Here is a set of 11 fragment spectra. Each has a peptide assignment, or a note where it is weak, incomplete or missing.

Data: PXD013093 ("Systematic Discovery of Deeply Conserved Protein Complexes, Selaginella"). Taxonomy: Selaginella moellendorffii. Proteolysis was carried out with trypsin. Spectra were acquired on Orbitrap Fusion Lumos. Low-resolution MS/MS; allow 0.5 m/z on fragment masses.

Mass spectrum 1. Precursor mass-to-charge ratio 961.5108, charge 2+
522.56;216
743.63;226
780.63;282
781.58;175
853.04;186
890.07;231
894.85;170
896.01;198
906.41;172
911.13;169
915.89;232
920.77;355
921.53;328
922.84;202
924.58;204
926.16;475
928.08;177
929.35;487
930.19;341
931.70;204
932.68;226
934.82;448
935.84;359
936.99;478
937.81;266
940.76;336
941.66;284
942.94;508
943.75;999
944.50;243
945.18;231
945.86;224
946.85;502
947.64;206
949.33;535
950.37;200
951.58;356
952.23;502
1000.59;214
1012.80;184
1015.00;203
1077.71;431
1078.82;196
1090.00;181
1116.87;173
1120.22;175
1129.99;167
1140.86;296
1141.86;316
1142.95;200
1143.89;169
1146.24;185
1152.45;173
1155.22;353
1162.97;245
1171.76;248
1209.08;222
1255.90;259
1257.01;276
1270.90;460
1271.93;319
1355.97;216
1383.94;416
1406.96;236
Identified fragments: y7 (743.63), y11 (1171.76), y12 (1270.90), y13 (1383.94), prec-H2O++ (952.23), y12 iso1 (1271.93)
Sequence: PANAAIIVNANEGPDSIVR isolated at M+1 (speculative); or HLTDVVDGYSPTLPHLR isolated at M+2 (speculative)
The evidence is split between these peptides.

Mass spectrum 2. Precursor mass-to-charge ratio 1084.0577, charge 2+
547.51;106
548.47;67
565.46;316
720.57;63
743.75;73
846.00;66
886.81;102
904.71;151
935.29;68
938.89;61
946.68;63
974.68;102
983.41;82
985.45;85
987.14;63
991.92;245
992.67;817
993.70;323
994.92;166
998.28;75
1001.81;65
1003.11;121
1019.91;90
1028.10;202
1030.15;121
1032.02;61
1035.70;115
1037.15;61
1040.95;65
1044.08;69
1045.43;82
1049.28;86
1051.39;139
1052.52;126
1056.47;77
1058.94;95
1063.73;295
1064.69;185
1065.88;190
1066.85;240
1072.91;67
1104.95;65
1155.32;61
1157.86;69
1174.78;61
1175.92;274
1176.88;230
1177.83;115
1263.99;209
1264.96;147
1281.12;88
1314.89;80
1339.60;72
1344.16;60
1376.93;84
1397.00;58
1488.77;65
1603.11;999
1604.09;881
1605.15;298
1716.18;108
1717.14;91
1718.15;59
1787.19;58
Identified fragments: y7 (992.67), y8 (1063.73), y10 (1263.99), y11 (1376.93), y13 (1603.11), y14 (1716.18), y15 (1787.19), y18++ (1040.95), b6 (565.46), b9 (904.71), b10 (991.92), b11 (1104.95), b12 (1175.92), y7-H2O (974.68), y17-H2O++ (983.41), b6-H2O (547.51), b9-H2O (886.81), b12-H2O (1157.86), y7 iso1 (993.70), y8 iso1 (1064.69), y10 iso1 (1264.96), y13 iso1 (1604.09), y14 iso1 (1717.14)
Sequence: SPPVALPELSLAPEFW(diox)PER (tentative)

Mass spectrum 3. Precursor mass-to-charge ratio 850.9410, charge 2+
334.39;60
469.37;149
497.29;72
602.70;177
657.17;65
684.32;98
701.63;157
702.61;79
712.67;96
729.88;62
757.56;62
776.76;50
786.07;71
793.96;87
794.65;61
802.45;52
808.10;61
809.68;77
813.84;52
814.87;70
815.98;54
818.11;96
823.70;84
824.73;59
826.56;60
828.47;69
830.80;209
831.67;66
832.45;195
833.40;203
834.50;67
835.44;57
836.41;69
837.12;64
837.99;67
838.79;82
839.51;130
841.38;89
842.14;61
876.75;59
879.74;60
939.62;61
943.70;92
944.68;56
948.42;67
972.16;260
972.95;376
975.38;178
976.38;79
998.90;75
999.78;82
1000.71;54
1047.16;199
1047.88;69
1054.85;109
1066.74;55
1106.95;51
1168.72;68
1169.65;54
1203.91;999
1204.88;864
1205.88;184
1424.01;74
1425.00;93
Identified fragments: y7 (701.63), y8 (830.80), y9 (943.70), y10 (1106.95), y11 (1203.91), y11++ (602.70), y12++ (684.32), y13 (1424.01), y13++ (712.67), b3 (334.39), b6 (757.56), b8 (999.78), y7 iso1 (702.61), y8 iso1 (831.67), y9 iso1 (944.68), b8 iso1 (1000.71), y11 iso1 (1204.88)
Sequence: IYGYPYIEGAEVGLR isolated at M+1 (firm)
Stretches of unproven order: I1-Y2, G9-R15

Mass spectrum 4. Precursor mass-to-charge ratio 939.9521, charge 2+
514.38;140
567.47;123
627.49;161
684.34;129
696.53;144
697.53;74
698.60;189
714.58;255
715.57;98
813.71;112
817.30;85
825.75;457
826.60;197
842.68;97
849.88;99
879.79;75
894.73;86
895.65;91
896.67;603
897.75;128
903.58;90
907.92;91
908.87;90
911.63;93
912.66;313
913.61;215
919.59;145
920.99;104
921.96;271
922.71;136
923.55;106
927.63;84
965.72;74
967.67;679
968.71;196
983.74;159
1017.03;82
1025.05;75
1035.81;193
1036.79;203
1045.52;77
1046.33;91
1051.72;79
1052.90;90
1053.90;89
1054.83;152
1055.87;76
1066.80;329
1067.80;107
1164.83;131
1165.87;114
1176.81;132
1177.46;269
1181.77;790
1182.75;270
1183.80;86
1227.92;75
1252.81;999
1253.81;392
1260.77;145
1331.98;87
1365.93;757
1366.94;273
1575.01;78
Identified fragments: y5 (567.47), y6 (696.53), y7 (825.75), y8 (896.67), y9 (967.67), y10 (1066.80), y11 (1181.77), y12 (1252.81), y13 (1365.93), b5 (514.38), b6 (627.49), b7 (698.60), b8 (813.71), b9 (912.66), b10 (983.74), b11 (1054.83), b15 (1575.01), y8-NH3 (879.79), b9-H2O (894.73), b9-NH3 (895.65), b10-H2O (965.72), b11-H2O (1036.79), y6 iso1 (697.53), y7 iso1 (826.60), y8 iso1 (897.75), b9 iso1 (913.61), y9 iso1 (968.71), b11 iso1 (1055.87), y10 iso1 (1067.80), y11 iso1 (1182.75), y12 iso1 (1253.81), y13 iso1 (1366.94)
Sequence: DLN(deam)GLLADVAAEEDFTGK (good)
Stretches of unproven order: D1-L5, D14-F15, T16-K18

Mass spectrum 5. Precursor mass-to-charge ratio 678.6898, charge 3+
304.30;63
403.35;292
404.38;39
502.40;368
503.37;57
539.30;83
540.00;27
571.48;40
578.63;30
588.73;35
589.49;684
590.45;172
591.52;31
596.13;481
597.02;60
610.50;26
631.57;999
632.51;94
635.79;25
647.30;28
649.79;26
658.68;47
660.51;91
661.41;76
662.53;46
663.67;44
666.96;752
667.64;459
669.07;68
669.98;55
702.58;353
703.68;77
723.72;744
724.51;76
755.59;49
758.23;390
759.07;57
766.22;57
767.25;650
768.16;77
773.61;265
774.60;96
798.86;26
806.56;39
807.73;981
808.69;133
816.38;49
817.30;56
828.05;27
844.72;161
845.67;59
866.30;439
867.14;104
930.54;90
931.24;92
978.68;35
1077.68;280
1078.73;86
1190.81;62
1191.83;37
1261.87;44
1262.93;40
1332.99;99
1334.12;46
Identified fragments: y3 (403.35), y5 (589.49), y6 (702.58), y7 (773.61), y8 (844.72), b8 (978.68), b9 (1077.68), b9++ (539.30), b10 (1190.81), b10++ (596.13), b11 (1261.87), b11++ (631.57), b12 (1332.99), b12++ (666.96), b13++ (723.72), b16++ (866.30), b17++ (930.54), y5-H2O (571.48), y7-H2O (755.59), b15-H2O++ (807.73), y4 or b5 (502.40), b14-H2O++ or y13-H2O++ (758.23), y13++ or b14++ (767.25), y3 iso1 (404.38), y5 iso1 (590.45), y6 iso1 (703.68), y7 iso1 (774.60), y8 iso1 (845.67), b9 iso1 (1078.73), b10 iso1 (1191.83), b11 iso1 (1262.93), b12 iso1 (1334.12)
Sequence: FPSGLW(diox)EEVLAALSVVER (fair)

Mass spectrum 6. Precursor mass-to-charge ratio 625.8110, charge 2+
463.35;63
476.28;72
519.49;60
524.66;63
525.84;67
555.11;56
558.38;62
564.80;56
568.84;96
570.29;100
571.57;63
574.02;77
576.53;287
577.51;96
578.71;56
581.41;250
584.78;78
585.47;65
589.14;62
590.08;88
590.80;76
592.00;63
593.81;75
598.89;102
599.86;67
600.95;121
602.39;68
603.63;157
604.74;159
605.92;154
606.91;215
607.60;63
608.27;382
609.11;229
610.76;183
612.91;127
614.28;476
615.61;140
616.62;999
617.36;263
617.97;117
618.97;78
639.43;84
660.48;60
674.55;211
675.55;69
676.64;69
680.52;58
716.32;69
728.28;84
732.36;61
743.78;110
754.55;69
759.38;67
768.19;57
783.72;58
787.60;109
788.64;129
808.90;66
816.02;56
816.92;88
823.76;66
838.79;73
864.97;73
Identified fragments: y5 (603.63), y6 (674.55), y7 (787.60), b4 (463.35), b5 (576.53), y5-H2O (585.47), b5-H2O (558.38), prec-H2O++ (616.62), b5 iso1 (577.51), y6 iso1 (675.55)
Sequence: SDM(ox)ILANENVK isolated at M+1 (good)
Stretches of unproven order: S1-I4, N7-K11

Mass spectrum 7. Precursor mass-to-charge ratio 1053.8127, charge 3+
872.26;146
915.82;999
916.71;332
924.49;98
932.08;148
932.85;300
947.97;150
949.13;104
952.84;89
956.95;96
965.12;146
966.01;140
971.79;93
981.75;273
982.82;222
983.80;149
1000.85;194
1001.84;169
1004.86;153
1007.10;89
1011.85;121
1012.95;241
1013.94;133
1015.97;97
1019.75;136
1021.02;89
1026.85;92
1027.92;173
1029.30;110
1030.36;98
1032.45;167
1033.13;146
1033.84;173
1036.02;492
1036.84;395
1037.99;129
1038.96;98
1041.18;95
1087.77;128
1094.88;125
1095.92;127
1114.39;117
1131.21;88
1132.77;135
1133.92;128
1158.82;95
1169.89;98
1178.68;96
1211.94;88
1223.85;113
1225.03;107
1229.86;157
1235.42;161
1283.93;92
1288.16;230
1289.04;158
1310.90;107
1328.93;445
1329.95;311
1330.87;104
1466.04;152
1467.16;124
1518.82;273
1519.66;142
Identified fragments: y8 (924.49), y9 (981.75), y10 (1094.88), y11 (1223.85), y16++ (872.26), y17++ (915.82), y18++ (965.12), y19++ (1000.85), y20++ (1036.02), y23++ (1178.68), y24++ (1235.42), b10 (1087.77), b11 (1158.82), b12 (1229.86), b13 (1328.93), y11 iso1 (1225.03), b13 iso1 (1329.95)
Sequence: EVEDSELADVAAVSAGNNYEIGDM(ox)IAEAMK isolated at M+2 (tentative); or EVEDSELADVAAVSAGNNYEIGDMIAEAM(ox)K isolated at M+2 (speculative)
Same sequence; the site is what is uncertain.

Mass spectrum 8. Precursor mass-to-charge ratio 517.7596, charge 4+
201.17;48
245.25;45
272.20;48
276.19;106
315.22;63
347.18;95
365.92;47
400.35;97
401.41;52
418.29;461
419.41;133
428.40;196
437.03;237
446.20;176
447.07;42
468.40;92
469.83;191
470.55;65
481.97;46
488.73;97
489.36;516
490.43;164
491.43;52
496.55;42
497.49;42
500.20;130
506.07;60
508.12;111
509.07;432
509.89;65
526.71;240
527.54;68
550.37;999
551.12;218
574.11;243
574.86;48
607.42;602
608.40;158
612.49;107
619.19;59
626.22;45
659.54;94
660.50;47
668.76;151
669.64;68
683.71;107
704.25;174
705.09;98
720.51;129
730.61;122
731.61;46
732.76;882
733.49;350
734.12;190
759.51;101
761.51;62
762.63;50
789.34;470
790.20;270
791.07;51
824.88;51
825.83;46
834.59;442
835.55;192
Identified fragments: y3 (347.18), y4 (418.29), y5 (489.36), y5++ (245.25), y8 (730.61), b12++ (668.76), b13++ (704.25), b13+++ (469.83), b14++ (732.76), b14+++ (488.73), b15++ (789.34), b16+++ (550.37), b12+++ or b7++ (446.20), y7 or b12-H2O++ (659.54), y4 iso1 (419.41), y5 iso1 (490.43), y8 iso1 (731.61)
Sequence: IHHVHEHAGM(ox)AVAGLAADGR isolated at M+3 (firm)
Species: Selaginella moellendorffii | Stretches of unproven order: I1-V12, D18-R20

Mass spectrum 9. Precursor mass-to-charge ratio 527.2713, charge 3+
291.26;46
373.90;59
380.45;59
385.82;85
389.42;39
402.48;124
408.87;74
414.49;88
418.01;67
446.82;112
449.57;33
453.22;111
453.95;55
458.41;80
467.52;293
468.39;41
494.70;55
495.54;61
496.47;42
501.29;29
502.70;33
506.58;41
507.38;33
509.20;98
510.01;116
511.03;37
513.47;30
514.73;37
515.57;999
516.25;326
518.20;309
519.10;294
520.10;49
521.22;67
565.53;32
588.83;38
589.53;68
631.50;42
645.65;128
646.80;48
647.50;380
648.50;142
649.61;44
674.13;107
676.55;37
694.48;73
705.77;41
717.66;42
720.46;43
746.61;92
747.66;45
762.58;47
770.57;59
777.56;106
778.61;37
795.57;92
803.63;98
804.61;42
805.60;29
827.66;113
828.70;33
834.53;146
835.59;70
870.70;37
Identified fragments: y3 (291.26), y6 (647.50), y7 (746.61), y7++ (373.90), y8 (803.63), y8++ (402.48), y9++ (453.22), b4 (589.53), b5 (676.55), b6 (777.56), b7 (834.53), b8++ (467.52), b11++ (645.65), b12++ (674.13), y7 iso1 (747.66), b6 iso1 (778.61), y8 iso1 (804.61), b7 iso1 (835.59)
Sequence: KW(diox)IESTGVENIGSK (good)
Stretches of unproven order: K1-E4, E9-I11, S13-K14

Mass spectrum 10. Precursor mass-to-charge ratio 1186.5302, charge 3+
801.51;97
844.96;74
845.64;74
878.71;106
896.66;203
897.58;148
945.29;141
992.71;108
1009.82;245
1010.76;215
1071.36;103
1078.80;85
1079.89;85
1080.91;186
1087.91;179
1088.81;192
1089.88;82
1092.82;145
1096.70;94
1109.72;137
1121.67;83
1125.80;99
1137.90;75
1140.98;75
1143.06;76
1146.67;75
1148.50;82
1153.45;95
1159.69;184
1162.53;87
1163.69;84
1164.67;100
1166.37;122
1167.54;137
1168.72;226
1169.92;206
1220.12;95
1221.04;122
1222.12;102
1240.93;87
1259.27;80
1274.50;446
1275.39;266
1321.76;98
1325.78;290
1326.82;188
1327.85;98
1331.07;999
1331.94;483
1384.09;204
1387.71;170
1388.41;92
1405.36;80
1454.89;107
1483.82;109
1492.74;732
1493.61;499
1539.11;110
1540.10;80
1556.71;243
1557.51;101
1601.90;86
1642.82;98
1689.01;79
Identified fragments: y8 (992.71), y9 (1121.67), y11 (1325.78), y12 (1454.89), y13 (1601.90), y14 (1689.01), y14++ (844.96), y16++ (945.29), y22++ (1274.50), b8 (896.66), b14 (1539.11), b9 or y17++ (1009.82), b8 iso1 (897.58), y11 iso1 (1326.82), b14 iso1 (1540.10)
Sequence: DSEIQPLILGEDEVESLSFEGM(ox)EDEEDESIR isolated at M+2 (fair)

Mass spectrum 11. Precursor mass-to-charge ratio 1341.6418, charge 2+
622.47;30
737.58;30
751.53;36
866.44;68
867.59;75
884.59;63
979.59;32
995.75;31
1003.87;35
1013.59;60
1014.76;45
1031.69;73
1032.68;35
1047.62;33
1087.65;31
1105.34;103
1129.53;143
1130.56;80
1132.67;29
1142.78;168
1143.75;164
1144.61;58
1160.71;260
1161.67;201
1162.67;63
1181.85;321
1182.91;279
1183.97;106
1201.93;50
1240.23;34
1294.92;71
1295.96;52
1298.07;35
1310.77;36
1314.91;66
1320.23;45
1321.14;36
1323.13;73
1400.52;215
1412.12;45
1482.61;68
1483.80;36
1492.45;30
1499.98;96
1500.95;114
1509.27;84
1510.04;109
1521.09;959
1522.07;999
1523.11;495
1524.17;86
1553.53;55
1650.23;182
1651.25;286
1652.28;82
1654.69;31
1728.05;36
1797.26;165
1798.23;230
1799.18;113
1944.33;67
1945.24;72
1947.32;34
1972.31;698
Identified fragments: y11 (1181.85), y12 (1294.92), y14 (1521.09), y15 (1650.23), y16 (1797.26), y17 (1944.33), b6 (737.58), b7 (884.59), b8 (1031.69), b9 (1160.71), b12 (1499.98), b16 (1972.31), b7-NH3 (867.59), b8-H2O (1013.59), b9-H2O (1142.78), a9 (1132.67), b8-H2O iso1 (1014.76), b8 iso1 (1032.68), b9 iso1 (1161.67), y11 iso1 (1182.91), y12 iso1 (1295.96), y14 iso1 (1522.07), y17 iso1 (1945.24)
Sequence: DEDIYTFFEPELPFLDAAVFSSK isolated at M+2 (good)
Species: Selaginella moellendorffii | Stretches of unproven order: D1-T6, P10-E11, P13-D16, A17-K23